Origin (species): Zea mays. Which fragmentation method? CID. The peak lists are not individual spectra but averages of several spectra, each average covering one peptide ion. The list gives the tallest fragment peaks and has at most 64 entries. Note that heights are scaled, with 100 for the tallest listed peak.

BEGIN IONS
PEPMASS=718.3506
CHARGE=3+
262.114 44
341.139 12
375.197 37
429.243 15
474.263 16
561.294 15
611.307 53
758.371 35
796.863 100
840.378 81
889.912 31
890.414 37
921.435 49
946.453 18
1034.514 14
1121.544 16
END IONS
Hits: {"FNIVSPGADMSIYFPHTEK": 0.99}
Molecular formula: C99H145N23O29S
Monoisotopic mass: 2152.0299 Da
Intensity explained: 97%
Bond coverage: 9 of 18
Explained peaks: 611.307 [y5] | 758.371 [y6] | 921.435 [y7] | 1034.514 [y8] | 1121.544 [y9] | 796.863 [y14^2+] | 840.378 [y15^2+] | 889.912 [y16^2+] | 946.453 [y17^2+] | 262.114 [b2] | 375.197 [b3] | 474.263 [b4] | 561.294 [b5] | 341.139 [int PGAD] | 890.414 [y16^2+ M+1]